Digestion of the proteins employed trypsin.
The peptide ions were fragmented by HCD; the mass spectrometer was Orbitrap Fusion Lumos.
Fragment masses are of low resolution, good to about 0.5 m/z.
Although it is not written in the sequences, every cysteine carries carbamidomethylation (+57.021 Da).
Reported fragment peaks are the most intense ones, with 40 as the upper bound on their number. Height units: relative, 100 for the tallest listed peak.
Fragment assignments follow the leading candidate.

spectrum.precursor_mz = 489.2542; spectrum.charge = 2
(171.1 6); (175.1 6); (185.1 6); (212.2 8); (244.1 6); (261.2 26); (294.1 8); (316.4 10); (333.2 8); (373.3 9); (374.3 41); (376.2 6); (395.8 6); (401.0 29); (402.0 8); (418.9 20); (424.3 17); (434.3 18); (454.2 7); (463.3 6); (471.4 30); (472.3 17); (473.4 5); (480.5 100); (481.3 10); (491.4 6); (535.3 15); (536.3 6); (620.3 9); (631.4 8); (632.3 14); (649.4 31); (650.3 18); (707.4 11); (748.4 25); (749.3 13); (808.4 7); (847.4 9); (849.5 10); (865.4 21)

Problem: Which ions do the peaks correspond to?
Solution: y1 +R 175.1, y3 +AS 333.2, y4 +T 434.3, y5 +T 535.3, y6 +N 649.4, y7 +V 748.4, y8 +T 849.5, y6-H2O 631.4, y6-NH3 632.3, b2-H2O 212.2, precursor-H2O 2+ 480.5, y5 M+1 536.3, y7 M+1 749.3

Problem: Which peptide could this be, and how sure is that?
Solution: QTVNTTASR
Assignment confidence: high

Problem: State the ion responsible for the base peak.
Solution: The ion precursor-H2O 2+ gives the peak at m/z 480.5; it corresponds to the whole peptide after loss of water.

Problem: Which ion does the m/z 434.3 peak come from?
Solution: The peak at m/z 434.3 belongs to y4, i.e. the last 4 residues (TASR), charge 1+.